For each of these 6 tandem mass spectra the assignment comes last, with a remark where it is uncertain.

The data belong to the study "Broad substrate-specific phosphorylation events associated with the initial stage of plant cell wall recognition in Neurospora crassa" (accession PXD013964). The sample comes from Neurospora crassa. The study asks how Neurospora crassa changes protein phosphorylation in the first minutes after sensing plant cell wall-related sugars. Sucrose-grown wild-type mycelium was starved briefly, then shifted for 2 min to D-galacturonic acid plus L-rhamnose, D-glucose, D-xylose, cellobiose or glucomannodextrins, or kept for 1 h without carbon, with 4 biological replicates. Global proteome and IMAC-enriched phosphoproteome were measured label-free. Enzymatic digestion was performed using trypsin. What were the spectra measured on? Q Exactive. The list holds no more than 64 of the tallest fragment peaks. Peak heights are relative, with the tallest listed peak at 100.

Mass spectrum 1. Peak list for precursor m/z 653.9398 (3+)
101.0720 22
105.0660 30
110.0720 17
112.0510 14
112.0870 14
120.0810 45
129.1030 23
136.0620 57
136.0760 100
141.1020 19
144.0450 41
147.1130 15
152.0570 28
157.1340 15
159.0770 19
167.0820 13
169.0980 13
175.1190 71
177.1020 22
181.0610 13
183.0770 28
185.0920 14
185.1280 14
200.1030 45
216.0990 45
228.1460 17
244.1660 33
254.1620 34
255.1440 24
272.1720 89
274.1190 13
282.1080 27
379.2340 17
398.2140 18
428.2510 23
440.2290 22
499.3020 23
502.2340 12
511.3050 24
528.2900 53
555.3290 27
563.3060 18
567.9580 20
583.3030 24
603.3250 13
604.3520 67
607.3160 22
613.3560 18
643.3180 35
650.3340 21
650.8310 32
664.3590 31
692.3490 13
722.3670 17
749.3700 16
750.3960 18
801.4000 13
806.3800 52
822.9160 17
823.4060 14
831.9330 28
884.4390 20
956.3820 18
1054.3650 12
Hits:
1. ARSESQQS(ph)VFS(ph)SYAPR (confidence 0.15)
2. ARSESQQS(ph)VFSS(ph)YAPR (confidence 0.10)
3. ARSES(ph)QQS(ph)VFSSYAPR (confidence 0.05)
Precursor neutral mass: 1958.798 Da
Interpreted peaks (best match):
101.0720 22 imm. Q
105.0660 30 none
110.0720 17 none
112.0510 14 none
112.0870 14 imm. R-NH3
120.0810 45 imm. F
129.1030 23 none
136.0620 57 none
136.0760 100 imm. Y
141.1020 19 none
144.0450 41 none
147.1130 15 none
152.0570 28 none
157.1340 15 none
159.0770 19 none
167.0820 13 none
169.0980 13 none
175.1190 71 y1
177.1020 22 none
181.0610 13 none
183.0770 28 none
185.0920 14 none
185.1280 14 none
200.1030 45 none
216.0990 45 none
228.1460 17 b2
244.1660 33 none
254.1620 34 y2-H2O
255.1440 24 y2-NH3
272.1720 89 y2
274.1190 13 none
282.1080 27 none
379.2340 17 none
398.2140 18 none
428.2510 23 none
440.2290 22 none
499.3020 23 none
502.2340 12 none
511.3050 24 none
528.2900 53 none
555.3290 27 none
563.3060 18 none
567.9580 20 none
583.3030 24 none
603.3250 13 none
604.3520 67 none
607.3160 22 none
613.3560 18 none
643.3180 35 none
650.3340 21 none
650.8310 32 none
664.3590 31 none
692.3490 13 none
722.3670 17 none
749.3700 16 none
750.3960 18 none
801.4000 13 none
806.3800 52 none
822.9160 17 none
823.4060 14 none
831.9330 28 none
884.4390 20 none
956.3820 18 none
1054.3650 12 none

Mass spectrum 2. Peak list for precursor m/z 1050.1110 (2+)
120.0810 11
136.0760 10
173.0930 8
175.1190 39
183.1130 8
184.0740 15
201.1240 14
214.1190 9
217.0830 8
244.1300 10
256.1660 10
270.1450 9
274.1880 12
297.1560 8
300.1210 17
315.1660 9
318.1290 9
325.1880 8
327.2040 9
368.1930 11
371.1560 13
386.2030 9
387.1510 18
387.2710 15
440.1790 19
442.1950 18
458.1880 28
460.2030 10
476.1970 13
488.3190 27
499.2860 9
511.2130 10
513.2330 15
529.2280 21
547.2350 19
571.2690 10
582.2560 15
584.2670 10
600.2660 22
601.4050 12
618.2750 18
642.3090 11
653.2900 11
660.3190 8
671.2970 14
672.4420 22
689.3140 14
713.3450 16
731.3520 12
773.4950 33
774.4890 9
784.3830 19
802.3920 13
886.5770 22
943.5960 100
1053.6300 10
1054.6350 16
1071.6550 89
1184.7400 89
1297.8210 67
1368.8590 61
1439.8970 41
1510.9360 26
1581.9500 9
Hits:
1. ISSETAAAALLQGLTALTLVR (confidence 0.99)
Modified residues: none
Chemical formula: C92H163N25O30
Error: +3.7 ppm
Intensity explained: 69%
Backbone bonds with an ion: 16 of 20
From protein: Probable quinone oxidoreductase (NCU04443, Q7RZ31)
Precursor neutral mass: 2098.207 Da
Order not fixed by the main ion series: I1-S2, S3-A6
Interpreted peaks:
120.0810 11 none
136.0760 10 none
173.0930 8 internal-TA
175.1190 39 y1
183.1130 8 b2-H2O
184.0740 15 none
201.1240 14 b2
214.1190 9 internal-AAA
217.0830 8 internal-SE
244.1300 10 internal-TAA
256.1660 10 internal-AAL
270.1450 9 b3-H2O
274.1880 12 y2
297.1560 8 none
300.1210 17 internal-SET-H2O
315.1660 9 internal-TAAA
318.1290 9 internal-SET
325.1880 8 none
327.2040 9 internal-AAAL
368.1930 11 none
371.1560 13 none
386.2030 9 none
387.1510 18 none
387.2710 15 y3
440.1790 19 none
442.1950 18 none
458.1880 28 none
460.2030 10 none
476.1970 13 none
488.3190 27 y4
499.2860 9 none
511.2130 10 none
513.2330 15 none
529.2280 21 none
547.2350 19 none
571.2690 10 b6-H2O
582.2560 15 none
584.2670 10 none
600.2660 22 none
601.4050 12 y5
618.2750 18 none
642.3090 11 b7-H2O
653.2900 11 none
660.3190 8 b7
671.2970 14 none
672.4420 22 y6
689.3140 14 none
713.3450 16 b8-H2O
731.3520 12 b8
773.4950 33 y7
774.4890 9 none
784.3830 19 b9-H2O
802.3920 13 b9
886.5770 22 y8
943.5960 100 y9
1053.6300 10 none
1054.6350 16 y10-NH3
1071.6550 89 y10
1184.7400 89 y11
1297.8210 67 y12
1368.8590 61 y13
1439.8970 41 y14
1510.9360 26 y15
1581.9500 9 none

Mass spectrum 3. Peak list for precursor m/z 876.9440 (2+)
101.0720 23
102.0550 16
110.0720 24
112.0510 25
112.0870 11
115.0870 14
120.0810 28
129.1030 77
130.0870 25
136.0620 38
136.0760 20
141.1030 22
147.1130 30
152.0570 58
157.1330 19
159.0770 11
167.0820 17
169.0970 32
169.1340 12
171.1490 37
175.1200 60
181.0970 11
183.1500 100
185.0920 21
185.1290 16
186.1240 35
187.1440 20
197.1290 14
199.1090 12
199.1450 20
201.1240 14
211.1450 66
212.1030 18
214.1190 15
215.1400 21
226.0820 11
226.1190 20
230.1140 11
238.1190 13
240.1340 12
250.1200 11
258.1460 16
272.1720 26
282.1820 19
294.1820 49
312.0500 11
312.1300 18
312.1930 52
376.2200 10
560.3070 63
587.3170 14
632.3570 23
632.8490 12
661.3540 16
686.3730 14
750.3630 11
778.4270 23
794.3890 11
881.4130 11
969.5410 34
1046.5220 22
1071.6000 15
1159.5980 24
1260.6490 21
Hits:
1. LAPLTIS(ph)TTNTPSTQK (confidence 0.70)
2. LAPLTIST(ph)TNTPSTQK (confidence 0.20)
3. LAPLTISTT(ph)NTPSTQK (confidence 0.05)
From protein: Chromatin assembly-1 protein (cac-1, Q7S7Q4)
Precursor neutral mass: 1751.873 Da
Interpreted peaks (best match):
101.0720 23 imm. Q
102.0550 16 none
110.0720 24 none
112.0510 25 none
112.0870 11 none
115.0870 14 none
120.0810 28 none
129.1030 77 y1-H2O
130.0870 25 y1-NH3
136.0620 38 none
136.0760 20 none
141.1030 22 none
147.1130 30 y1
152.0570 58 none
157.1330 19 a2
159.0770 11 none
167.0820 17 none
169.0970 32 none
169.1340 12 none
171.1490 37 none
175.1200 60 none
181.0970 11 none
183.1500 100 none
185.0920 21 none
185.1290 16 b2
186.1240 35 none
187.1440 20 none
197.1290 14 none
199.1090 12 none
199.1450 20 none
201.1240 14 none
211.1450 66 none
212.1030 18 none
214.1190 15 none
215.1400 21 none
226.0820 11 none
226.1190 20 none
230.1140 11 none
238.1190 13 none
240.1340 12 none
250.1200 11 none
258.1460 16 y2-NH3
272.1720 26 none
282.1820 19 b3
294.1820 49 none
312.0500 11 none
312.1300 18 none
312.1930 52 none
376.2200 10 y3
560.3070 63 y5
587.3170 14 none
632.3570 23 none
632.8490 12 none
661.3540 16 y6
686.3730 14 none
750.3630 11 none
778.4270 23 none
794.3890 11 none
881.4130 11 none
969.5410 34 none
1046.5220 22 y10-H3PO4
1071.6000 15 none
1159.5980 24 y11-H3PO4
1260.6490 21 y12-H3PO4

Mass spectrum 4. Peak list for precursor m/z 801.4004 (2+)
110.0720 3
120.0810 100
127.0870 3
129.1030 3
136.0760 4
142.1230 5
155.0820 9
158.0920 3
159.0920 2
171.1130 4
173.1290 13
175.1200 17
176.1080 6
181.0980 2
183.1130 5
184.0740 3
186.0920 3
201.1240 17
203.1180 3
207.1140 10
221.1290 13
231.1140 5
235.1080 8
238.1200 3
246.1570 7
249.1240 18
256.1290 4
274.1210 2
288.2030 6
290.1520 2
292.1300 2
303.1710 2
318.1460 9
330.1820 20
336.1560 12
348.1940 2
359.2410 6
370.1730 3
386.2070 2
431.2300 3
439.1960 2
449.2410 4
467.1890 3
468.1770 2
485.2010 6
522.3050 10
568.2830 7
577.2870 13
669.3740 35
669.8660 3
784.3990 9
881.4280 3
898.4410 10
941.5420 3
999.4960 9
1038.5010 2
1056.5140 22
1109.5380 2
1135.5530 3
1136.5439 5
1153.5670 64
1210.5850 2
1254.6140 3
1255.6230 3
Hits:
1. LSFTPGTNDFYLAR (confidence 0.99)
Modified residues: none
Chemical formula: C74H108N18O22
Error: -1.4 ppm
Intensity explained: 88%
Backbone bonds with an ion: 12 of 13
From protein: Glutathione transferase (gst-1, Q7S5R3)
Precursor neutral mass: 1600.786 Da
Order not fixed by the main ion series: L1-S2
Interpreted peaks:
110.0720 3 none
120.0810 100 imm. F
127.0870 3 internal-PG-CO
129.1030 3 none
136.0760 4 imm. Y
142.1230 5 none
155.0820 9 internal-PG
158.0920 3 y1-NH3
159.0920 2 none
171.1130 4 none
173.1290 13 a2
175.1200 17 y1
176.1080 6 none
181.0980 2 none
183.1130 5 b2-H2O
184.0740 3 none
186.0920 3 none
201.1240 17 b2
203.1180 3 none
207.1140 10 internal-SF-CO
221.1290 13 internal-FT-CO
231.1140 5 internal-FT-H2O
235.1080 8 internal-SF
238.1200 3 internal-TPG-H2O
246.1570 7 y2
249.1240 18 internal-FT
256.1290 4 internal-TPG
274.1210 2 none
288.2030 6 none
290.1520 2 none
292.1300 2 none
303.1710 2 none
318.1460 9 internal-SFT-H2O
330.1820 20 b3-H2O
336.1560 12 internal-SFT
348.1940 2 b3
359.2410 6 y3
370.1730 3 internal-PGTN
386.2070 2 none
431.2300 3 b4-H2O
439.1960 2 none
449.2410 4 b4
467.1890 3 none
468.1770 2 none
485.2010 6 internal-PGTND
522.3050 10 y4
568.2830 7 y10-H2O++
577.2870 13 y10++
669.3740 35 y5
669.8660 3 none
784.3990 9 y6
881.4280 3 none
898.4410 10 y7
941.5420 3 none
999.4960 9 y8
1038.5010 2 y9-H2O
1056.5140 22 y9
1109.5380 2 none
1135.5530 3 y10-H2O
1136.5439 5 y10-NH3
1153.5670 64 y10
1210.5850 2 none
1254.6140 3 y11
1255.6230 3 y11 iso1

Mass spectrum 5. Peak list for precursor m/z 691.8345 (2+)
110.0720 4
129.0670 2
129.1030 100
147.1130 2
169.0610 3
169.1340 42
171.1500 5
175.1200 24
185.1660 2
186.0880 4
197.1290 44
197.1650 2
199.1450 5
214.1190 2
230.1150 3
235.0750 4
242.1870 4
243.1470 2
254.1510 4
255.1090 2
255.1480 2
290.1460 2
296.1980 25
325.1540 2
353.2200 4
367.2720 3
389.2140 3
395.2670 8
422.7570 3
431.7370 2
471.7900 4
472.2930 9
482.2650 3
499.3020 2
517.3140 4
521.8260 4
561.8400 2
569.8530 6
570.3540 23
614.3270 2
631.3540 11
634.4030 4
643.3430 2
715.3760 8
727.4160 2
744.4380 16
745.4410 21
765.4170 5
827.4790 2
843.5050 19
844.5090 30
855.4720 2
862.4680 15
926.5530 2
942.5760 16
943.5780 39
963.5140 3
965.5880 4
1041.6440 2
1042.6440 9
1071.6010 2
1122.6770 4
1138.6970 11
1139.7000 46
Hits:
1. GQSM(ox)TPPSVSTFK (confidence 0.90)
Modified residues: oxidation on M4
Chemical formula: C59H95N15O21S
Error: -0.2 ppm
Intensity explained: 21%
Backbone bonds with an ion: 6 of 12
From protein: ATP synthase subunit G (NCU00644, Q7SI08)
Precursor neutral mass: 1381.654 Da
Order not fixed by the main ion series: G1-Q2, S3-M4, P7-V9, S10-F12
Interpreted peaks:
110.0720 4 none
129.0670 2 none
129.1030 100 y1-H2O
147.1130 2 y1
169.0610 3 b2-NH3
169.1340 42 none
171.1500 5 none
175.1200 24 none
185.1660 2 none
186.0880 4 b2
197.1290 44 none
197.1650 2 none
199.1450 5 none
214.1190 2 none
230.1150 3 none
235.0750 4 none
242.1870 4 none
243.1470 2 none
254.1510 4 none
255.1090 2 b3-H2O
255.1480 2 none
290.1460 2 none
296.1980 25 none
325.1540 2 none
353.2200 4 none
367.2720 3 none
389.2140 3 none
395.2670 8 none
422.7570 3 none
431.7370 2 y8++
471.7900 4 none
472.2930 9 none
482.2650 3 y4
499.3020 2 none
517.3140 4 none
521.8260 4 none
561.8400 2 none
569.8530 6 none
570.3540 23 none
614.3270 2 none
631.3540 11 none
634.4030 4 none
643.3430 2 none
715.3760 8 none
727.4160 2 none
744.4380 16 none
745.4410 21 none
765.4170 5 y7
827.4790 2 none
843.5050 19 none
844.5090 30 none
855.4720 2 none
862.4680 15 y8
926.5530 2 none
942.5760 16 none
943.5780 39 none
963.5140 3 y9
965.5880 4 none
1041.6440 2 none
1042.6440 9 none
1071.6010 2 none
1122.6770 4 none
1138.6970 11 none
1139.7000 46 none

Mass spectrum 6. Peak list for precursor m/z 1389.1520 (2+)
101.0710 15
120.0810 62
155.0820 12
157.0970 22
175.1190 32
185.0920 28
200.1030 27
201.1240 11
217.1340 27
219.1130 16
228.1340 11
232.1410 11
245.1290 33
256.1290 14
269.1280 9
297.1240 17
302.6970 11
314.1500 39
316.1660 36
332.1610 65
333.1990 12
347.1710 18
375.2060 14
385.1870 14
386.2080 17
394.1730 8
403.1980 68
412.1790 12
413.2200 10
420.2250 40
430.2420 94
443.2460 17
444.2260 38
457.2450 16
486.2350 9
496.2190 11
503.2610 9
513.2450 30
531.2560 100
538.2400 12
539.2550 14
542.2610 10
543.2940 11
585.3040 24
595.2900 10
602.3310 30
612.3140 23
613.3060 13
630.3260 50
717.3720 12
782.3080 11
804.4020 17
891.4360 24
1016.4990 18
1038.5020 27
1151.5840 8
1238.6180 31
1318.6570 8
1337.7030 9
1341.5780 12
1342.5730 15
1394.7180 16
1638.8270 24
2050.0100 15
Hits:
1. SPFAQVPGTSS(ph)PFGVSIFSSWTPTGR (confidence 0.70)
2. SPFAQVPGTS(ph)SPFGVSIFSSWTPTGR (confidence 0.15)
3. SPFAQVPGT(ph)SSPFGVSIFSSWTPTGR (confidence 0.10)
From protein: RNA binding protein Jsn1 (NCU06199, Q7SBC4)
Precursor neutral mass: 2776.289 Da
Interpreted peaks (best match):
101.0710 15 imm. Q
120.0810 62 imm. F
155.0820 12 internal-PG
157.0970 22 a2
175.1190 32 y1
185.0920 28 b2
200.1030 27 internal-AQ
201.1240 11 internal-SI
217.1340 27 internal-PF-CO
219.1130 16 internal-FA
228.1340 11 internal-QV
232.1410 11 y2
245.1290 33 internal-PF
256.1290 14 internal-PGT
269.1280 9 none
297.1240 17 none
302.6970 11 none
314.1500 39 b3-H2O
316.1660 36 y3-NH3
332.1610 65 b3
333.1990 12 none
347.1710 18 internal-FAQ
375.2060 14 a4
385.1870 14 b4-H2O
386.2080 17 none
394.1730 8 none
403.1980 68 b4
412.1790 12 none
413.2200 10 none
420.2250 40 none
430.2420 94 y4
443.2460 17 none
444.2260 38 internal-PFAQ
457.2450 16 none
486.2350 9 internal-WTPT
496.2190 11 none
503.2610 9 a5
513.2450 30 b5-H2O
531.2560 100 b5
538.2400 12 none
539.2550 14 none
542.2610 10 none
543.2940 11 internal-PFAQV
585.3040 24 none
595.2900 10 none
602.3310 30 a6
612.3140 23 b6-H2O
613.3060 13 none
630.3260 50 b6
717.3720 12 y6
782.3080 11 none
804.4020 17 y7
891.4360 24 y8
1016.4990 18 none
1038.5020 27 y9
1151.5840 8 y10
1238.6180 31 y11
1318.6570 8 none
1337.7030 9 none
1341.5780 12 none
1342.5730 15 none
1394.7180 16 y13
1638.8270 24 y15
2050.0100 15 y20-H3PO4